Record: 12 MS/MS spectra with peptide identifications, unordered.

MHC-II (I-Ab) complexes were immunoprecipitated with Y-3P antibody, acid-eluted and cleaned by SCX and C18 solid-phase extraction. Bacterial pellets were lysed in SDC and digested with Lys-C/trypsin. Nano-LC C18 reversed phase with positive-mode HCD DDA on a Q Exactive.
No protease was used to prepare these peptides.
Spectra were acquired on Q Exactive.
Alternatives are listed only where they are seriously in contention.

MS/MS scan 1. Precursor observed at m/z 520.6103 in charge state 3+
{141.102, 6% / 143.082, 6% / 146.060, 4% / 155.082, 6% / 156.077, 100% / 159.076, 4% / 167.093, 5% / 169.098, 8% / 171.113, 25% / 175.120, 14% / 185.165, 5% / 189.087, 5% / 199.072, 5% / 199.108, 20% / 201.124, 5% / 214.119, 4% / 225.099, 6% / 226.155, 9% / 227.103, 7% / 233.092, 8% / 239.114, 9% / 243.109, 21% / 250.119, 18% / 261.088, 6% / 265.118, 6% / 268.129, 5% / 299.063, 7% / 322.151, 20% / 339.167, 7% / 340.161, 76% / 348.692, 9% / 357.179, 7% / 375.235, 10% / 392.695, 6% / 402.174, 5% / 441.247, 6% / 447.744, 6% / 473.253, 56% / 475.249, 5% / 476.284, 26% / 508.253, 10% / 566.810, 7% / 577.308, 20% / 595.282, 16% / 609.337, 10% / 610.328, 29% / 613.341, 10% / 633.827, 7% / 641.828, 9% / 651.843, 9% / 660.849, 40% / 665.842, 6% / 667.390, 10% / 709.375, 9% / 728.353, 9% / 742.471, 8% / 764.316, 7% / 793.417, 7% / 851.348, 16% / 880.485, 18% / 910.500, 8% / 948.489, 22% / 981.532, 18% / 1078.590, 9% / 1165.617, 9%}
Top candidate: AAPTSALGPKASPAPSH
Reliability: near certain
PTMs: none; Elemental formula: C68H110N20O22
Peak labels:
141.10  AP-CO internal
143.08  b2+
155.08  GP internal
156.08  y1+
159.08  SA internal
169.10  AP internal
171.11  LG internal
189.09  TS internal
199.11  PT internal
225.10  y2-H2O+
226.16  PK internal
243.11  y2+
322.15  y3-H2O+
340.16  y3+
357.18  APTS internal
473.25  y15+++
508.25  y5+
566.81  y12++
595.28  y6+
610.33  y13++
651.84  y14-H2O++
660.85  y14++
709.38  y15++
948.49  y10+

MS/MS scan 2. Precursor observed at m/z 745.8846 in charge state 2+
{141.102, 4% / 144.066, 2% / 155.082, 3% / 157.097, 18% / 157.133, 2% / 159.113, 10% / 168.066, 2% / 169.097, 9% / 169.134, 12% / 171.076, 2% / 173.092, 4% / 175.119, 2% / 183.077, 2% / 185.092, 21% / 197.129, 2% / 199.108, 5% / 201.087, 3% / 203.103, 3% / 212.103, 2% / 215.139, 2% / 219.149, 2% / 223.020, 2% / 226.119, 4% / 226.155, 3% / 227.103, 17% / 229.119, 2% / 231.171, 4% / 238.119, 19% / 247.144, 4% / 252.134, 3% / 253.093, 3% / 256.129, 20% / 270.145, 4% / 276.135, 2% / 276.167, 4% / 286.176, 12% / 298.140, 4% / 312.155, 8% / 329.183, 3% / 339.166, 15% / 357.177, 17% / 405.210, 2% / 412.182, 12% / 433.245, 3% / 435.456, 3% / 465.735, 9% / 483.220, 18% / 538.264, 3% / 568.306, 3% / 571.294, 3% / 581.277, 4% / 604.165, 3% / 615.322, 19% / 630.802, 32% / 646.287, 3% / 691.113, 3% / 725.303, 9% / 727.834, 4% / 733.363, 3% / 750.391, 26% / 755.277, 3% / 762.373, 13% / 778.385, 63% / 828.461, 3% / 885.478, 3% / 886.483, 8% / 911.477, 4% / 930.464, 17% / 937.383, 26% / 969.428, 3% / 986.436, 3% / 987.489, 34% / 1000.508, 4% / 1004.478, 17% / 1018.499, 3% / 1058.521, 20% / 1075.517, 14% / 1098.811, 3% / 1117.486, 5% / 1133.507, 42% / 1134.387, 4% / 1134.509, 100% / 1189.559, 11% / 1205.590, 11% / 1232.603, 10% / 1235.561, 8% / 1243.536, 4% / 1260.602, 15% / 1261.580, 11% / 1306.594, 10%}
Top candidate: SVVFAGPAGNSVETR
Reliability: near certain
PTMs: none; Elemental formula: C64H103N19O22
Peak labels:
159.11  a2+
169.10  b2-H2O+
175.12  y1+
276.17  y2+
286.18  b3+
405.21  y3+
433.25  b4+
465.74  y9++
762.37  y7+
930.46  y9+
987.49  b11+
1058.52  y11+
1205.59  y12+

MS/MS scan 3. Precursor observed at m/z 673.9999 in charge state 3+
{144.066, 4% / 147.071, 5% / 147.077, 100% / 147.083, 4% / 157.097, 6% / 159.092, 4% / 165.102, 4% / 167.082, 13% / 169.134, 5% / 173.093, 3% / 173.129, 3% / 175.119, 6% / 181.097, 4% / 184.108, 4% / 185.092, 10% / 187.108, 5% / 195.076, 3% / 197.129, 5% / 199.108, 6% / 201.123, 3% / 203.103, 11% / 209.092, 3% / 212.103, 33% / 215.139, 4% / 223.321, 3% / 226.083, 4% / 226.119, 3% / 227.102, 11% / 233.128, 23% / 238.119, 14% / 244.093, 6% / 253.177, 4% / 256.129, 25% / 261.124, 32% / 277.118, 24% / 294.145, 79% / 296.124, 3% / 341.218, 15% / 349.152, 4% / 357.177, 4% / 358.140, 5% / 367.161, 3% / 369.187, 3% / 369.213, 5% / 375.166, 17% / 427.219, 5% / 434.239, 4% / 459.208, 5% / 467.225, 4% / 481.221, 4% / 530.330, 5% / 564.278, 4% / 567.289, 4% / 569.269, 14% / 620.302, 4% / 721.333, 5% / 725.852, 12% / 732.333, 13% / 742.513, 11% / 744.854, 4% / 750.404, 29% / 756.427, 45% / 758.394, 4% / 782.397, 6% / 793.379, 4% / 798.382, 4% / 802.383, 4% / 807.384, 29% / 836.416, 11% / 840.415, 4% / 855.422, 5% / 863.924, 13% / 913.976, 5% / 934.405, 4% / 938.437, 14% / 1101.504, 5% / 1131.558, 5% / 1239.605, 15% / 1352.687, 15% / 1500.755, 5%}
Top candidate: YPNPTLDHYKEPSAIFQ
Reliability: very likely
PTMs: none; Elemental formula: C94H134N22O28
Peak labels:
147.08  y1+
157.10  PS-CO internal
167.08  PS-H2O internal
181.10  PT-H2O internal
184.11  PN-CO internal
185.09  PS internal
197.13  TL-H2O internal
199.11  PT internal
209.09  EP-H2O internal
212.10  PN internal
215.14  TL internal
227.10  EP internal
233.13  a2+
238.12  PSA-H2O internal
256.13  PSA internal
261.12  b2+
277.12  y2-NH3+
294.15  y2+
358.14  b3-NH3+
369.21  PSAI internal
375.17  b3+
427.22  PTLD internal
467.23  TLDH internal
564.28  PTLDH internal
798.38  b14-H2O++
807.38  b14++
863.92  b15++
938.44  b8+
1101.50  b9+

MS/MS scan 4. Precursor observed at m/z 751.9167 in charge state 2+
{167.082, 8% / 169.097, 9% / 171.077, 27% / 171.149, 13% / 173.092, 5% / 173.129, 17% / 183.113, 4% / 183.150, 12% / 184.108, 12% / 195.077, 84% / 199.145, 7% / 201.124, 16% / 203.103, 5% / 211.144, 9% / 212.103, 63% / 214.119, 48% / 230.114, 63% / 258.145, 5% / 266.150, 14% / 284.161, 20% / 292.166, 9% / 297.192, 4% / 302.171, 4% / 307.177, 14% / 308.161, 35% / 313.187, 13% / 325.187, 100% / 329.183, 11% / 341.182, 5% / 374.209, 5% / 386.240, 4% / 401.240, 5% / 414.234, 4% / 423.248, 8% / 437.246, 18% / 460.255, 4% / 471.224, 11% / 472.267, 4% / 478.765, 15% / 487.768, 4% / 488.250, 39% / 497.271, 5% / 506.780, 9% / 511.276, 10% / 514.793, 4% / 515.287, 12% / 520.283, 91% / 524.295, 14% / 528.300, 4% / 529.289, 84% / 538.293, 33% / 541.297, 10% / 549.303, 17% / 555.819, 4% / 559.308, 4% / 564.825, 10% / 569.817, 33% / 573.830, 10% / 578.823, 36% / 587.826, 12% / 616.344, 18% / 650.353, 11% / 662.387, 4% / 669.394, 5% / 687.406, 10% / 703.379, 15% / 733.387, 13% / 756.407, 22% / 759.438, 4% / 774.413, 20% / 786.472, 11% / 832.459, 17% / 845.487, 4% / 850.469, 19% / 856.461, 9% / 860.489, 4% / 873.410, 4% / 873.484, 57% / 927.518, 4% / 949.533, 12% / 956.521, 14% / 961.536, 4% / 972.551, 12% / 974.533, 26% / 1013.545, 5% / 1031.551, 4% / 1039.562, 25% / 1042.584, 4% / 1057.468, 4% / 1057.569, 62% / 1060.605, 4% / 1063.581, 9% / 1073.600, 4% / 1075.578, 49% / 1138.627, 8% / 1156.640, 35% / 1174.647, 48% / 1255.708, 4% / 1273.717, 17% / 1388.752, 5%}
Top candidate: NPIYKSAVTTVVNP
Reliability: near certain
PTMs: none; Elemental formula: C68H111N17O21
Peak labels:
171.15  VV-CO internal
173.13  VT-CO internal
183.11  VT-H2O internal
183.15  PI-CO internal
184.11  a2+
195.08  b2-NH3+
199.15  VV internal
201.12  VT internal
203.10  TT internal
211.14  PI internal
212.10  b2+
214.12  VN internal
230.11  y2+
258.15  SAV internal
284.16  VTT-H2O internal
292.17  YK internal
297.19  a3+
302.17  VTT internal
307.18  b3-H2O+
308.16  b3-NH3+
313.19  VVN internal
325.19  b3+
329.18  y3+
374.21  PIY internal
386.24  KSAV internal
401.24  VTTV internal
414.23  TVVN internal
437.25  b8++
460.26  a4+
471.22  b4-NH3+
478.77  b9-H2O++
487.77  b9++
488.25  b4+
538.29  b10++
578.82  b11-H2O++
587.83  b11++
616.34  b5+
703.38  b6+
756.41  b7-H2O+
774.41  b7+
845.49  a8+
856.46  b8-NH3+
873.48  b8+
956.52  b9-H2O+
974.53  b9+
1057.57  b10-H2O+
1075.58  b10+
1156.64  b11-H2O+
1174.65  b11+
1255.71  b12-H2O+
1273.72  b12+

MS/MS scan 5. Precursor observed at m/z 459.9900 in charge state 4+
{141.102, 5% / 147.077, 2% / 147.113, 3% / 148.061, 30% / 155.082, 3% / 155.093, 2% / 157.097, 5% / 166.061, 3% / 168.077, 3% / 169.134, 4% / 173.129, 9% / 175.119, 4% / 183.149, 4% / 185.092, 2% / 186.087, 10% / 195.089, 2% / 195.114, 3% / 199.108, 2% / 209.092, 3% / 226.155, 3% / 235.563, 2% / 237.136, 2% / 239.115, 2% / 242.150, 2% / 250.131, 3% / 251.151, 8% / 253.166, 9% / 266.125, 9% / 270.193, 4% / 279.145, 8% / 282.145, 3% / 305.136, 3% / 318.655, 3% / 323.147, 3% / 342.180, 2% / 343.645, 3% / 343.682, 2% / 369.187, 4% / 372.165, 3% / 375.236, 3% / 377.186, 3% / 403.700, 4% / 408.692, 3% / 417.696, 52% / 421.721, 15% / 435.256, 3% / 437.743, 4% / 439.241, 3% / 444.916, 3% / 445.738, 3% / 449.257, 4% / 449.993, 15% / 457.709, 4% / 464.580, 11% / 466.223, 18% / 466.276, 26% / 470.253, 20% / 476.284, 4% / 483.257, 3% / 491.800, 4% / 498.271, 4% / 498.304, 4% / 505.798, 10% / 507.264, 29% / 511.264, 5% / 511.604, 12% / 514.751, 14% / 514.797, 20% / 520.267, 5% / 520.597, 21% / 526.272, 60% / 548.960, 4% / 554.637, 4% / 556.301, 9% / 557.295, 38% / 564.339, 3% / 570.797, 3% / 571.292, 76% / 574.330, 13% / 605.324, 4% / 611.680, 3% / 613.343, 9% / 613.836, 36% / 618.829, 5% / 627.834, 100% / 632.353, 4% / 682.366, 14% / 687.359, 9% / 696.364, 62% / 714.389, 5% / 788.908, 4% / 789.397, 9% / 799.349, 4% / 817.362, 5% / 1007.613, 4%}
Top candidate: LFPVTEEDPILSSFSR
Reliability: very likely
PTMs: none; Elemental formula: C84H129N19O27
Peak labels:
175.12  y1+
511.26  y9++
687.36  b6+
696.36  y6+
788.91  y14++

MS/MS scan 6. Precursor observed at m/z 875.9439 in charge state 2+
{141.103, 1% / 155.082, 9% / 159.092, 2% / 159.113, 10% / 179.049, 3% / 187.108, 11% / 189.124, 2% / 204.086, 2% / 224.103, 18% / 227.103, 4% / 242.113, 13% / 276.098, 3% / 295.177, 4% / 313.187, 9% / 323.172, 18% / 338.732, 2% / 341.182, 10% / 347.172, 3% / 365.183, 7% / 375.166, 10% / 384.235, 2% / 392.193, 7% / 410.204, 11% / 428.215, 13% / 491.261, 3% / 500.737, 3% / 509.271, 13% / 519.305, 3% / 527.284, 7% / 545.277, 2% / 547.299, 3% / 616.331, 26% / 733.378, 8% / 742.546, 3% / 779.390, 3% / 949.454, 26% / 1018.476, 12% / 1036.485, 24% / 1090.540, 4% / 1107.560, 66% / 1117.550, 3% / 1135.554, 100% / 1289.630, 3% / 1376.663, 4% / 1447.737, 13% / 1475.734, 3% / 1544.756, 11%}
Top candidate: RNIYWTDSVPGSVSVA
Reliability: near certain
PTMs: none; Elemental formula: C78H119N21O25
Peak labels:
155.08  PG internal
159.09  immonium W
159.11  SV-CO internal
187.11  SV internal
189.12  y2+
224.10  PGS-H2O internal
242.11  PGS internal
341.18  SVPG internal
384.24  b3+
428.22  PGSVS internal
519.31  a4+
527.28  PGSVSV internal
547.30  b4+
616.33  y7+
733.38  b5+
949.45  b7+
1018.48  b8-H2O+
1036.49  b8+
1107.56  a9+
1117.55  b9-H2O+
1135.55  b9+
1289.63  b11+
1376.66  b12+
1447.74  a13+
1475.73  b13+
1544.76  b14-H2O+

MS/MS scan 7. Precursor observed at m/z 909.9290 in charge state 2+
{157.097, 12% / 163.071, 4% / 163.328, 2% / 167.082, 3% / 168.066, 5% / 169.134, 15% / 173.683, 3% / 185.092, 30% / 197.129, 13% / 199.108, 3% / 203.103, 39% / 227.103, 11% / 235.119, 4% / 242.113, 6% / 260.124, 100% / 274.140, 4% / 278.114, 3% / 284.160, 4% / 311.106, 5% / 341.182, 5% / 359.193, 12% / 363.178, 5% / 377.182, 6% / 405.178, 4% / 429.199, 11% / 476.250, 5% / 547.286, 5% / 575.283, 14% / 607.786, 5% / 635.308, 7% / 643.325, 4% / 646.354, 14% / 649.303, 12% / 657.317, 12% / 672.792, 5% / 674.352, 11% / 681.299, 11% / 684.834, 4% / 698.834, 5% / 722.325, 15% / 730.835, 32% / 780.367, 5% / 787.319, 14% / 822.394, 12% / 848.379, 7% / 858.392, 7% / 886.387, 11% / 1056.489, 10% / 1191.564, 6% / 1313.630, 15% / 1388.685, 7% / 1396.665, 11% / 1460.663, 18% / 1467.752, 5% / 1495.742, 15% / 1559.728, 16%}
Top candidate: VPSGYGLPHQNYM[Oxidation]VPSG
Reliability: near certain
PTMs: oxidation on M13; Elemental formula: C81H119N21O25S
Peak labels:
157.10  PS-CO internal
163.07  y2+
167.08  PS-H2O internal
169.13  a2+
185.09  PS internal
197.13  b2+
235.12  PH internal
242.11  y3-H2O+
260.12  y3+
278.11  NY internal
284.16  b3+
311.11  YM[Oxidation] internal
341.18  b4+
359.19  y4+
363.18  PHQ internal
405.18  PSGY internal
575.28  PSGYGL internal
646.35  a7+
649.30  y12-H2O++
657.32  b12++
674.35  b7+
722.33  b13-NH3++
730.84  b13++
780.37  b14++
787.32  PHQNYM[Oxidation] internal
1313.63  b12+
1396.67  b13-CH4SO+
1460.66  b13+
1495.74  b14-CH4SO+
1559.73  b14+

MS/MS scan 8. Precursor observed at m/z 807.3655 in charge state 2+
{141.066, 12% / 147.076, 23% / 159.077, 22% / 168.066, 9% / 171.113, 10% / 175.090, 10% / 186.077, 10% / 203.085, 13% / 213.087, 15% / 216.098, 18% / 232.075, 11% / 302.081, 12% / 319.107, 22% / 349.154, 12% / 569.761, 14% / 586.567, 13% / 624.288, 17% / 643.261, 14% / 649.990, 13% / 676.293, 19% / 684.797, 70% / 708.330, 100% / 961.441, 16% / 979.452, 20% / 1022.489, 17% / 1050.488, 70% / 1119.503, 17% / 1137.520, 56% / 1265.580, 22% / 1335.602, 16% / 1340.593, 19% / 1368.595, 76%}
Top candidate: GTETYRPSSASQC[Carbamidomethyl]VA
Reliability: very likely
PTMs: carbamidomethylation on C13; Elemental formula: C65H104N20O26S
Peak labels:
141.07  b2-H2O+
159.08  b2+
171.11  y2-H2O+
216.10  SQ internal
349.15  y3+
624.29  b12-H2O++
708.33  b6+
961.44  b9-H2O+
979.45  b9+
1022.49  a10+
1050.49  b10+
1119.50  b11-H2O+
1137.52  b11+
1265.58  b12+

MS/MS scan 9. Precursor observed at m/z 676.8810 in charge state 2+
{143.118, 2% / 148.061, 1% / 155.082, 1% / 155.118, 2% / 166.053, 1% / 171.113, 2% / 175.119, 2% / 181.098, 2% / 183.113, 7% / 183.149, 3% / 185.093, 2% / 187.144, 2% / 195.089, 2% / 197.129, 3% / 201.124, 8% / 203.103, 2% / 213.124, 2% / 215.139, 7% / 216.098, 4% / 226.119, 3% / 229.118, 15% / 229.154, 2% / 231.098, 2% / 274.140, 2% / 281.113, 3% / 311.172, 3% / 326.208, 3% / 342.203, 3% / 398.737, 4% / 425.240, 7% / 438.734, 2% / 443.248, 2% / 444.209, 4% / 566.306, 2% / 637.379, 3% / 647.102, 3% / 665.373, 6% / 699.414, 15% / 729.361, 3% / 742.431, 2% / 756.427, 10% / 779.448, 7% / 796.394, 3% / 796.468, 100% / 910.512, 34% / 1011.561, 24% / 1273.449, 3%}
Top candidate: LDITNPPRTNVL
Reliability: very likely
PTMs: none; Elemental formula: C59H101N17O19
Peak labels:
187.14  IT-CO internal
197.13  IT-H2O internal
201.12  a2+
215.14  IT internal
216.10  TN internal
229.12  b2+
342.20  b3+
398.74  y7++
425.24  b4-H2O+
443.25  b4+
444.21  DITN internal
566.31  PPRTN internal
665.37  PPRTNV internal
699.41  y6+
779.45  y7-NH3+
796.47  y7+
910.51  y8+
1011.56  y9+

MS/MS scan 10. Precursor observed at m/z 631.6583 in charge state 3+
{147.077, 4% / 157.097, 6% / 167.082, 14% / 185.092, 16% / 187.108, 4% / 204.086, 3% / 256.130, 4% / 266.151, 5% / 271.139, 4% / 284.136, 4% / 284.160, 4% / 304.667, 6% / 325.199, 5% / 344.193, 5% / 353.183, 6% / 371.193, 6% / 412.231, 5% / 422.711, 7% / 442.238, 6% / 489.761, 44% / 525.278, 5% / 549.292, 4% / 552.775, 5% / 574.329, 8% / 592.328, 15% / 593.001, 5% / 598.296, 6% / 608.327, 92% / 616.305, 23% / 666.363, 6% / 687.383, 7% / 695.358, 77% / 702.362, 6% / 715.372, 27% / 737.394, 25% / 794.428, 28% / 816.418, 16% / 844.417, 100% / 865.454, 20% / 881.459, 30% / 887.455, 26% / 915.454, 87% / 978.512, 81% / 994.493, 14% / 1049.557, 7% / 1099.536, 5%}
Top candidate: GREVSSVEAPSVSPARHQ
Reliability: near certain
PTMs: none; Elemental formula: C78H129N27O28
Peak labels:
147.08  y1+
157.10  PS-CO internal
167.08  PS-H2O internal
185.09  PS internal
187.11  VS internal
256.13  APS internal
266.15  PSV-H2O internal
284.14  y2+
284.16  PSV internal
304.67  y5++
325.20  PAR internal
371.19  PSVS internal
412.23  SPAR internal
422.71  b8++
442.24  b4+
489.76  y9++
525.28  y10++
598.30  b6-H2O+
608.33  y5+
616.31  b6+
687.38  a7+
695.36  y6+
715.37  b7+
794.43  y7+
816.42  a8+
844.42  b8+
881.46  y8+
887.46  a9+
915.45  b9+
978.51  y9+
994.49  b10-H2O+
1049.56  y10+
1099.54  b11+

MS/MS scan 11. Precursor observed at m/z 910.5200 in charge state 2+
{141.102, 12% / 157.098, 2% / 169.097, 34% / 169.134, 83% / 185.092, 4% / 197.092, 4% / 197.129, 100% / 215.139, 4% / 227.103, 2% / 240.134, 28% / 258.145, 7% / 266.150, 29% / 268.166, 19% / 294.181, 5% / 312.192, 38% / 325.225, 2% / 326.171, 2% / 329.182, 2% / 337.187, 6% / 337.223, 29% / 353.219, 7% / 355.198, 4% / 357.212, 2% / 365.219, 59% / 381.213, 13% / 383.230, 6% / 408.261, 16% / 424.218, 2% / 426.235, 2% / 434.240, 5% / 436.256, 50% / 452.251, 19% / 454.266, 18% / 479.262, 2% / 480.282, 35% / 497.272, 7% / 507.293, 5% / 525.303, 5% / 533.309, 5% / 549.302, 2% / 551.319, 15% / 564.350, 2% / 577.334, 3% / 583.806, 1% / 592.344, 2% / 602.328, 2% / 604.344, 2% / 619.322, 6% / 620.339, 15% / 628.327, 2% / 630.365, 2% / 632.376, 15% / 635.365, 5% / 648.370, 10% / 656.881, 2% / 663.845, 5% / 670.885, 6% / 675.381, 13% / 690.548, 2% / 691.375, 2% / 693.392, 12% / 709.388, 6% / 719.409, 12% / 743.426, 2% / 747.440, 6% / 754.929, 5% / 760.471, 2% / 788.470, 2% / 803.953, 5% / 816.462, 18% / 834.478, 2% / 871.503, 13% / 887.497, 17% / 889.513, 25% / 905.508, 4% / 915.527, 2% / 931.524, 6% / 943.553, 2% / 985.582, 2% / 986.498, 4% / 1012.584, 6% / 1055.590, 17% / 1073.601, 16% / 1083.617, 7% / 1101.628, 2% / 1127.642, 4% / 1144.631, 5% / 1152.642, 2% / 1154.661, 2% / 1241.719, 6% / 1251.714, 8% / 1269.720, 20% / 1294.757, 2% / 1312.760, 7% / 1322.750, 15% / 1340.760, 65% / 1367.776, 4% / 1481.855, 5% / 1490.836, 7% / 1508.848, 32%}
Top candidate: EKPVPAAPVPSPVAPAPVP
Reliability: near certain
PTMs: none; Elemental formula: C86H138N20O23
Peak labels:
141.10  PA-CO internal
157.10  PS-CO internal
169.10  PA internal
185.09  PS internal
197.13  y2-H2O+
215.14  y2+
240.13  b2-H2O+
258.15  b2+
266.15  PAP internal
268.17  VPA internal
294.18  y3-H2O+
312.19  y3+
325.23  KPV internal
337.19  b3-H2O+
355.20  b3+
365.22  y4-H2O+
381.21  PVPS internal
383.23  y4+
436.26  b4-H2O+
452.25  PSPVA internal
454.27  b4+
480.28  y5+
533.31  b5-H2O+
549.30  PSPVAP internal
551.32  b5+
577.33  PVPSPV internal
604.34  b6-H2O+
635.37  b13++
670.89  b14++
675.38  b7-H2O+
693.39  b7+
719.41  b15++
747.44  y8+
754.93  b16++
816.46  y9-H2O+
834.48  y9+
871.50  b9-H2O+
889.51  b9+
931.52  y10+
1012.58  y11-H2O+
1055.59  b11-H2O+
1073.60  b11+
1127.64  y12+
1152.64  b12-H2O+
1241.72  a13+
1251.71  b13-H2O+
1269.72  b13+
1312.76  a14+
1322.75  b14-H2O+
1340.76  b14+
1490.84  b16-H2O+
1508.85  b16+

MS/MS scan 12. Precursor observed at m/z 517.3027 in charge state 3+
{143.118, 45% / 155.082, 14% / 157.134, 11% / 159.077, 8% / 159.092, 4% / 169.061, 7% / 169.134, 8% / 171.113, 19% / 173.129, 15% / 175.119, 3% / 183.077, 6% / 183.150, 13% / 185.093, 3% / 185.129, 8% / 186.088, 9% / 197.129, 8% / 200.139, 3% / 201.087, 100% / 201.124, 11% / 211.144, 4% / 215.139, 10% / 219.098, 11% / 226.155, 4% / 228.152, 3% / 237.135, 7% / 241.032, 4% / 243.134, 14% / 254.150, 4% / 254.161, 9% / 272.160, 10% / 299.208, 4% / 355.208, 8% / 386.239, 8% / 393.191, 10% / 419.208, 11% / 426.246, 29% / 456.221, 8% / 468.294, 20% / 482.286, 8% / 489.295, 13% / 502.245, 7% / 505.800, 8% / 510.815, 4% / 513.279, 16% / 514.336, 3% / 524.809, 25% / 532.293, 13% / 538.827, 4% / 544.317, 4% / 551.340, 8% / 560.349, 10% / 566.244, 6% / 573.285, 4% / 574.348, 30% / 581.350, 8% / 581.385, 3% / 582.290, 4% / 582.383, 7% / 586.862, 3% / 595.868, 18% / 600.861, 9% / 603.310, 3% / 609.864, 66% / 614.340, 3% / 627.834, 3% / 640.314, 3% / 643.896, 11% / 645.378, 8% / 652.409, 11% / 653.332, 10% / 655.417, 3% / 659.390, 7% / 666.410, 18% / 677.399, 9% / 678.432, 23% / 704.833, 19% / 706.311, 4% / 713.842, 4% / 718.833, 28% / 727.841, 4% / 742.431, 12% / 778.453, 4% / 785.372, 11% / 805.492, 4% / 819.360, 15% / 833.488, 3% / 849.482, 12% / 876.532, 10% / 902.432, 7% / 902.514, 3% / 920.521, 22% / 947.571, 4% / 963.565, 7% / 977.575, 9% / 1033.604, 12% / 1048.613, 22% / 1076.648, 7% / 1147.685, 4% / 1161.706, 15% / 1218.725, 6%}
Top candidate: AVKSKYKASIAALEA
Reliability: near certain
PTMs: none; Elemental formula: C70H120N18O21
Peak labels:
143.12  a2+
171.11  b2+
201.09  y2-H2O+
219.10  y2+
254.15  ASI-H2O internal
272.16  ASI internal
299.21  b3+
386.24  b4+
482.29  b9++
514.34  b5+
538.83  b10++
574.35  b11++
600.86  b12-H2O++
609.86  b12++
659.39  b6-H2O+
666.41  b13++
677.40  b6+
805.49  b7+
876.53  b8+
963.57  b9+
1076.65  b10+
1147.69  b11+
1218.73  b12+